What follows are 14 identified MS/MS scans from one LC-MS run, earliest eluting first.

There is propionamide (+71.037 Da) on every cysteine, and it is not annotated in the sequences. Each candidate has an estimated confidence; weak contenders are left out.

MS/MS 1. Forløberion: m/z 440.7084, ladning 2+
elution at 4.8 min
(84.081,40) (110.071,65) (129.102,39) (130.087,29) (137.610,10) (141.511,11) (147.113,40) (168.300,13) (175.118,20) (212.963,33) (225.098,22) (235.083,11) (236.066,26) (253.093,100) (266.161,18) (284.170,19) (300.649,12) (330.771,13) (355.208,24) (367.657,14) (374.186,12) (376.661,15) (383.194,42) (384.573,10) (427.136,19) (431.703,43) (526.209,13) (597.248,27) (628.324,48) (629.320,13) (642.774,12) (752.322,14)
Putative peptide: DHCVAHK
Probability: 99%
Could also be: none close
Neutral mass: 879.402 Da; Residues whose order the peaks leave open: none
Annotation:
147.113: y1
284.170: y2
355.208: y3
628.324: y5
383.194: y6²⁺
253.093: b2
427.136: b3
526.209: b4
597.248: b5
367.657: b6²⁺
129.102: y1-H2O
130.087: y1-NH3
266.161: y2-H2O
235.083: b2-H2O
225.098: a2
431.703: p-H2O²⁺
84.081: Imm-K-NH3
110.071: Imm-H

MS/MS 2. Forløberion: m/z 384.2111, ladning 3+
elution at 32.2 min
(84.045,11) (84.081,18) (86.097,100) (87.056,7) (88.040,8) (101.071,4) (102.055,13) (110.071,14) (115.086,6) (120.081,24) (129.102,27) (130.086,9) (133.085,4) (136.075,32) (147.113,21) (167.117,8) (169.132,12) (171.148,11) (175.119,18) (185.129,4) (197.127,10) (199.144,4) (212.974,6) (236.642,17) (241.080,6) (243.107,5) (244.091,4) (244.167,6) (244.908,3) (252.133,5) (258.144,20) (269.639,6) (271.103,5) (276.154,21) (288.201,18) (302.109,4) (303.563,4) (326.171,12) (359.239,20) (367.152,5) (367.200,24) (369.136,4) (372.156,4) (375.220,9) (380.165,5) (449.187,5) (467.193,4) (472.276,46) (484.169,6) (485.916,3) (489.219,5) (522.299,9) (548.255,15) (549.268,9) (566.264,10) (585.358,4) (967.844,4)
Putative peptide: NQHSVLPVEK
Probability: 99%
Could also be: none close
From protein: Bile acid-CoA:amino acid N-acyltransferase (LOC530653, F1MBX4); Neutral mass: 1149.611 Da; Residues whose order the peaks leave open: N1-Q2
Annotation:
147.113: y1
276.154: y2
375.220: y3
472.276: y4
236.642: y4²⁺
585.358: y5
243.107: b2
380.165: b3
467.193: b4
566.264: b5
129.102: y1-H2O
130.086: y1-NH3
258.144: y2-H2O
449.187: b4-H2O
548.255: b5-H2O
87.056: a1
169.132: int. PV-CO
197.127: int. PV
326.171: int. PVE
84.045: Imm-E-H2O
84.081: Imm-K-NH3
86.097: Imm-L/I
101.071: Imm-Q
102.055: Imm-E
110.071: Imm-H

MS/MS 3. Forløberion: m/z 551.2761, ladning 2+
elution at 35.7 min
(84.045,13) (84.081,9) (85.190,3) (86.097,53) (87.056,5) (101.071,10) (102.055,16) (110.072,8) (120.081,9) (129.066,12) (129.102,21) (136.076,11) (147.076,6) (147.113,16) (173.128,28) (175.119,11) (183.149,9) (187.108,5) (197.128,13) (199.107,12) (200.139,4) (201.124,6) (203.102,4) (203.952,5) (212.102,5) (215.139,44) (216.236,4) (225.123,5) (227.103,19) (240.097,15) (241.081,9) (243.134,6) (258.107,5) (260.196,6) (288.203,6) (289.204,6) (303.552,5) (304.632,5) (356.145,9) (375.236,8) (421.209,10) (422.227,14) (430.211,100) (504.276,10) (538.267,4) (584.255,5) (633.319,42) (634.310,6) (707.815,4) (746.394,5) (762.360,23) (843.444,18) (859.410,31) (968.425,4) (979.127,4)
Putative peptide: ELPEEEVTR
Probability: 99%
Could also be: none close
From protein: Transport and Golgi organization protein 1 homolog (MIA3, Q0VC16); Neutral mass: 1100.538 Da; Residues whose order the peaks leave open: E1-L2, V7-T8
Annotation:
175.119: y1
375.236: y3
504.276: y4
633.319: y5
762.360: y6
859.410: y7
430.211: y7²⁺
243.134: b2
421.209: y7-H2O²⁺
225.123: b2-H2O
102.055: a1
215.139: a2
173.128: int. VT-CO
199.107: int. PE-CO
201.124: int. VT
227.103: int. PE
356.145: int. PEE
584.255: int. PEEEV
84.045: Imm-E-H2O
86.097: Imm-L/I

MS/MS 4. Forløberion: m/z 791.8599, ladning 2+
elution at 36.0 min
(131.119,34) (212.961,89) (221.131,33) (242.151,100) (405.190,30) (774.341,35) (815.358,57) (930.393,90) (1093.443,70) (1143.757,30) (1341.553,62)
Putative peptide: LQTFYDGNHSCAR
Probability: 90%
Could also be: none close
From protein: S-methyl-5'-thioadenosine phosphorylase (MTAP, Q3MHF7); Neutral mass: 1581.705 Da; Residues whose order the peaks leave open: L1-Q2, T3-F4, G7-R13
Annotation:
815.358: y7
930.393: y8
1093.443: y9
1341.553: y11
242.151: b2

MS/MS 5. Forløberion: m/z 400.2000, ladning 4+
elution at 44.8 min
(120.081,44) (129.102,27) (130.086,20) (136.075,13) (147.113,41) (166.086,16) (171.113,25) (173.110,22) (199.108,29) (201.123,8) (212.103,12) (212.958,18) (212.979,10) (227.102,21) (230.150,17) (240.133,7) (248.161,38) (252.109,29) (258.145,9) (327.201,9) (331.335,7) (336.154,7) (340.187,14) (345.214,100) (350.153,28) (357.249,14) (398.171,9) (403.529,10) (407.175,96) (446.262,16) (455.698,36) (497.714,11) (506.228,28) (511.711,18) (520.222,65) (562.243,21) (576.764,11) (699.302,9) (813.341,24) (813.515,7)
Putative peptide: HNFYHNPELTPTK
Probability: 99%
Could also be: none close
Neutral mass: 1596.771 Da; Residues whose order the peaks leave open: H1-N2, F3-Y4
Annotation:
147.113: y1
248.161: y2
345.214: y3
173.110: y3²⁺
446.262: y4
252.109: b2
562.243: b4
699.302: b5
350.153: b5²⁺
813.341: b6
407.175: b6²⁺
455.698: b7²⁺
520.222: b8²⁺
576.764: b9²⁺
129.102: y1-H2O
130.086: y1-NH3
230.150: y2-H2O
327.201: y3-H2O
398.171: b6-H2O²⁺
511.711: b8-NH3²⁺
171.113: int. TP-CO
199.108: int. TP
212.103: int. NP
227.102: int. PE
340.187: int. PEL
120.081: Imm-F
136.075: Imm-Y

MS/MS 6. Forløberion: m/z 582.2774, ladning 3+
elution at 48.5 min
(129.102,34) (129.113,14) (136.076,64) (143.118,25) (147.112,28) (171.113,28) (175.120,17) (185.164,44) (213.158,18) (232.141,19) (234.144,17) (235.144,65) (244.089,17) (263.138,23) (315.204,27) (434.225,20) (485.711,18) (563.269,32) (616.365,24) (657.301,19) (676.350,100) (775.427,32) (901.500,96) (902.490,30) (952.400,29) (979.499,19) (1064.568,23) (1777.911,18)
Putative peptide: LGDQPDENTVIEEASK
Probability: 90%
Could also be: none close
Neutral mass: 1743.810 Da; Residues whose order the peaks leave open: L1-G2, D3-T9, E13-A14
Annotation:
147.112: y1
234.144: y2
434.225: y4
563.269: y5
676.350: y6
775.427: y7
171.113: b2
129.102: y1-H2O
952.400: b9-H2O
143.118: a2
Probable second peptide in the scan: VYGDIISTPAK, charge 2, m/z 582.32; its peaks: b2 263.138, y3 315.204, y6 616.365, y9 901.500, y10 1064.568

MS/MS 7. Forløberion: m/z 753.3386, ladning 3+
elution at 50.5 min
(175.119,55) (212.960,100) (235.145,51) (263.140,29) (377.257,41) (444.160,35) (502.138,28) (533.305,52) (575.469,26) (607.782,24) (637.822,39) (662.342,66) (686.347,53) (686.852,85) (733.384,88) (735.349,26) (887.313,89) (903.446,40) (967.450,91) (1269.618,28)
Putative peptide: YVECCM(+15.99)PPPISM(+15.99)AETSAVR
Probability: 90%
Could also be: none close
From protein: 2-hydroxyacyl-CoA lyase 1 (HACL1, F1MVP8); Neutral mass: 2256.994 Da; Residues whose order the peaks leave open: Y1-V2, E3-M6, P8-I10, S11-M12, T15-V18
Annotation:
175.119: y1
533.305: y5
662.342: y6
733.384: y7
967.450: y9
637.822: y12²⁺
686.347: y13²⁺
263.140: b2
887.313: b6
903.446: y9-CH4SO
235.145: a2
686.852: y13²⁺ M+1

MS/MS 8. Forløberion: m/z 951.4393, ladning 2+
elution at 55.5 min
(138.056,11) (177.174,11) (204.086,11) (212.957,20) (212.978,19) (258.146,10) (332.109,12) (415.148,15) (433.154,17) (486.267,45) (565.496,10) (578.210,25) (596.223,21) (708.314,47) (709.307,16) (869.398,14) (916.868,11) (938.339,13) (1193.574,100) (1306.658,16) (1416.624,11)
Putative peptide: TDDTYIPLNHMDPNQK
Probability: 90%
Could also be: none close
From protein: 2-oxoadipate dehydrogenase complex component E1 (DHTKD1, A0A3Q1M6S6); Neutral mass: 1900.864 Da; Residues whose order the peaks leave open: T1-D3, P7-N9, H10-D12, P13-K16
Annotation:
486.267: y4
869.398: y7
1193.574: y10
1306.658: y11
332.109: b3
433.154: b4
596.223: b5
709.307: b6
1416.624: b12
258.146: y2-NH3
415.148: b4-H2O
578.210: b5-H2O
708.314: int. PLNHMD

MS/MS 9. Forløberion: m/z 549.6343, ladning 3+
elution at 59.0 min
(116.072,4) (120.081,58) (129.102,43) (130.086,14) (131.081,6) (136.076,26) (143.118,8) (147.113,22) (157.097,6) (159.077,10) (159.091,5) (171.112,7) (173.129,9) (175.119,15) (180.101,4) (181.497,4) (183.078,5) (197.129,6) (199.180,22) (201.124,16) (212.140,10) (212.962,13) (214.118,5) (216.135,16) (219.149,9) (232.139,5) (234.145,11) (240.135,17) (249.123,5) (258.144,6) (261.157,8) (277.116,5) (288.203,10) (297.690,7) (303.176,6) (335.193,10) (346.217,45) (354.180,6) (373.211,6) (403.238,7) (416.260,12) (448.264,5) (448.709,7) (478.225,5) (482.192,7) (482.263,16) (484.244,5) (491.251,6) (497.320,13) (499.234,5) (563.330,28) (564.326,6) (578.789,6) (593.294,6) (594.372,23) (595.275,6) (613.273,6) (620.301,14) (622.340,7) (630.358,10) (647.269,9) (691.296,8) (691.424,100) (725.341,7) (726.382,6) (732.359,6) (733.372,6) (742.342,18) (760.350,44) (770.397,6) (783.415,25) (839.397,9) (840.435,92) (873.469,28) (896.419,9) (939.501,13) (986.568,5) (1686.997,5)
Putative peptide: LPDDATFPVPPPRPK
Probability: 90%
Could also be: none close
From protein: Golgi associated, gamma adaptin ear containing, ARF binding protein 1 (GGA1, F6RN30); Neutral mass: 1645.881 Da; Residues whose order the peaks leave open: L1-F7, P8-V9, P12-P14
Annotation:
147.113: y1
497.320: y4
594.372: y5
297.690: y5²⁺
691.424: y6
346.217: y6²⁺
760.350: b7
129.102: y1-H2O
130.086: y1-NH3
595.275: b6-H2O
742.342: b7-H2O
839.397: b8-H2O
732.359: a7
448.264: int. PPPR
647.269: int. PDDATF
120.081: Imm-F
Probable second peptide in the scan: GTVGGYFLAGR, charge 2, m/z 549.29; its peaks: b2 159.077, y1 175.119, y2 232.139, b3 258.144, y3 303.176, y4 416.260, y5 563.330, y7 783.415, y8 840.435, y9 939.501

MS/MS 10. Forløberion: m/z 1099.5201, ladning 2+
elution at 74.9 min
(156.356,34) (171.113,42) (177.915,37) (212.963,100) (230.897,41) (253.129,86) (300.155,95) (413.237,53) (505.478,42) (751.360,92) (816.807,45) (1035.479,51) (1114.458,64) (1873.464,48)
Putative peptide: AVEILAQEMVTDM(+15.99)PSSFEGK
Probability: 85%
Could also be: none close
From protein: Sterol carrier protein 2 (SCP2, P07857); Neutral mass: 2197.026 Da; Residues whose order the peaks leave open: A1-V2, L5-V10, T11-M13, P14-K20
Annotation:
751.360: y7
1114.458: y10
171.113: b2
300.155: b3
413.237: b4

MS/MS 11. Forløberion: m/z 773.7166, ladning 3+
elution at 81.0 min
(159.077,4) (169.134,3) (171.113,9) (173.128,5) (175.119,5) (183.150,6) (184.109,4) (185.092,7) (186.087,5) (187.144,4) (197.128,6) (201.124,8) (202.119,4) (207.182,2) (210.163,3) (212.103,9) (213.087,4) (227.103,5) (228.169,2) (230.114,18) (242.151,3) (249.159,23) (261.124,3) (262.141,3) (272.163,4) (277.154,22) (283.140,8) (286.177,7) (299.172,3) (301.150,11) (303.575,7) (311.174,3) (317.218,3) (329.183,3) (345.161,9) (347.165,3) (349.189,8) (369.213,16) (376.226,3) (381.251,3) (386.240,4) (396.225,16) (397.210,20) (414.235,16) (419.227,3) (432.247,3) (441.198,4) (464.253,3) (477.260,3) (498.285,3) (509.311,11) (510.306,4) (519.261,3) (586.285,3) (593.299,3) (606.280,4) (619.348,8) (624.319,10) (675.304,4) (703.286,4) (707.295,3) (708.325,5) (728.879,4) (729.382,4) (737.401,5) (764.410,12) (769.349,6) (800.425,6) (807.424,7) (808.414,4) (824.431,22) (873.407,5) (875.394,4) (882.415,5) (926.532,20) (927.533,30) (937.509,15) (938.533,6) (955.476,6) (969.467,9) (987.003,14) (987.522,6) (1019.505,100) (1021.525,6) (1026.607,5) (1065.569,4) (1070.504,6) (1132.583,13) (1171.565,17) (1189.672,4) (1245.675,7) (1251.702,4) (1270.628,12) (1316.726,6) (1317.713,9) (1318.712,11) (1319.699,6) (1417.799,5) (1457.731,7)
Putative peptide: AVTGYTDPYTGQQISLFQAMK
Probability: 90%
Could also be: none close
From protein: Epiplakin 1 (EPPK1, A0A3Q1LMV9); Neutral mass: 2318.128 Da; Residues whose order the peaks leave open: A1-V2, Y5-T6, P8-Q12, F17-Q18, A19-K21
Annotation:
349.189: y3
624.319: y5
737.401: y6
824.431: y7
937.509: y8
1065.569: y9
171.113: b2
272.163: b3
329.183: b4
593.299: b6
708.325: b7
261.124: y2-NH3
311.174: b4-H2O
Probable second peptide in the scan: LYVTTSLYSAWDK, charge 2, m/z 773.89; its peaks: y2 262.141, b2 277.154, b3 376.226, y6 769.349, y8 969.467, y10 1171.565, y11 1270.628

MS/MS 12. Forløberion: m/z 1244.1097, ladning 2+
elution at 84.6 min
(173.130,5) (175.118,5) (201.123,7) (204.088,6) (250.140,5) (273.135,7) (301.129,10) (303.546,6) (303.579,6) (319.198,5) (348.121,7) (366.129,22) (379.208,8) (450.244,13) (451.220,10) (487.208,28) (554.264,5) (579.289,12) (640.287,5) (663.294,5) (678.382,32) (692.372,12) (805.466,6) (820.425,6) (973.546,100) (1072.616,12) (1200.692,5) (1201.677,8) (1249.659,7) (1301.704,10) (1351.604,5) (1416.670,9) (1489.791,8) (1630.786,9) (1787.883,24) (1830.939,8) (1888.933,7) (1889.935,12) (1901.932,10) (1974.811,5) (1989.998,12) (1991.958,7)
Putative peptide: NWWVASIDVQENEEASANVVVK
Probability: 90%
Could also be: none close
From protein: Dihydropteridine reductase (QDPR, Q3T0Z7); Neutral mass: 2486.205 Da; Residues whose order the peaks leave open: N1-W2, S6-I7, D8-V9, Q10-K22
Annotation:
1416.670: y13
1630.786: y15
1830.939: y17
1901.932: y18
301.129: b2
487.208: b3
640.287: b5-NH3
273.135: a2

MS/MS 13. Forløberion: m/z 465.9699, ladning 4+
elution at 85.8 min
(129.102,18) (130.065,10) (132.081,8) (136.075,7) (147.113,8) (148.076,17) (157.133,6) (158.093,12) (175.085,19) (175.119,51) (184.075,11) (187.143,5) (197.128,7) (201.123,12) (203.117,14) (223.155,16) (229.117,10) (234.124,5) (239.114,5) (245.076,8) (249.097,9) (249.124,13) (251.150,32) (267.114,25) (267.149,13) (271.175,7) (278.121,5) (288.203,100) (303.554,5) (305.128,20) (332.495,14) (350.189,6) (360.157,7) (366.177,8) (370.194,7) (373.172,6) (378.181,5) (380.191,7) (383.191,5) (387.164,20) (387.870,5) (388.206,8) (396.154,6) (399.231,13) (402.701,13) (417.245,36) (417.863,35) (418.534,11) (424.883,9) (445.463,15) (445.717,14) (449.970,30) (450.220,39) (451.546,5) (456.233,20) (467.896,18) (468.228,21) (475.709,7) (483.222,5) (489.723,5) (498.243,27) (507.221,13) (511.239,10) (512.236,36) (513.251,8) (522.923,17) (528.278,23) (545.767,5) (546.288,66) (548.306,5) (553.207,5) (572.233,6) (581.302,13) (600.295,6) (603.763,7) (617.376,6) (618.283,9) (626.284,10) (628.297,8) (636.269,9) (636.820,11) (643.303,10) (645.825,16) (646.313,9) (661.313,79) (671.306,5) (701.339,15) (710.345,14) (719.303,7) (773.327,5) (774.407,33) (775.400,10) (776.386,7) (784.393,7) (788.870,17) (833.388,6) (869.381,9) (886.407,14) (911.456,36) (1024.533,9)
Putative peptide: M(+15.99)FFEEHLHLDEEIR
Probability: 99%
Could also be: none close
From protein: Acireductone dioxygenase (ADI1, Q3ZBL1); Neutral mass: 1859.850 Da; Residues whose order the peaks leave open: M1-F2, H8-L9
Annotation:
175.119: y1
288.203: y2
417.245: y3
546.288: y4
661.313: y5
911.456: y7
456.233: y7²⁺
1024.533: y8
581.302: y9²⁺
387.870: y9³⁺
645.825: y10²⁺
710.345: y11²⁺
522.923: y12³⁺
475.709: b7²⁺
158.093: y1-NH3
271.175: y2-NH3
399.231: y3-H2O
528.278: y4-H2O
643.303: y5-H2O
636.820: y10-H2O²⁺
701.339: y11-H2O²⁺
378.181: b3-CH4SO
507.221: b4-CH4SO
553.207: b4-H2O
636.269: b5-CH4SO
773.327: b6-CH4SO
886.407: b7-CH4SO
267.114: a2
449.970: p-CH4SO⁴⁺
201.123: int. LD-CO
223.155: int. HL-CO
229.117: int. LD
245.076: int. DE
251.150: int. HL
366.177: int. HLD
380.191: int. EHL
388.206: int. HLH
396.154: int. EEH
450.220: p-CH4SO⁴⁺ M+1

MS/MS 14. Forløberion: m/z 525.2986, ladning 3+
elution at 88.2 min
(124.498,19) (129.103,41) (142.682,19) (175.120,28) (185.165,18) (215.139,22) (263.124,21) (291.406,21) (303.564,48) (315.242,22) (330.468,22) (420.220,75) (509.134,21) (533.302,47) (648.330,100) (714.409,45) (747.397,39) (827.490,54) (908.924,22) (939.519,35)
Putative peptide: KTLLEEIVDISSAR
Probability: 90%
Could also be: none close
From protein: COMM domain containing 8 (COMMD8, F1N7D3); Neutral mass: 1572.874 Da; Residues whose order the peaks leave open: K1-E6, S11-A13
Annotation:
175.120: y1
420.220: y4
533.302: y5
648.330: y6
747.397: y7
714.409: b6
827.490: b7
315.242: a3
215.139: int. TL

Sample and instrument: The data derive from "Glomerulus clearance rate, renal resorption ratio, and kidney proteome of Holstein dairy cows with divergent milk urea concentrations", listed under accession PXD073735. Taxonomy: Bos taurus. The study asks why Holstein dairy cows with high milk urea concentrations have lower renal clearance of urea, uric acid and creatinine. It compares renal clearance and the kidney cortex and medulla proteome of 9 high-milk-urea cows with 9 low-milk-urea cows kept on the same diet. Recorded for this sample: strain: German Holstein; material: kidney cortex and medulla; medium: total mixed ration, 15% crude protein. The protease here was trypsin. Instrument | Q Exactive HF.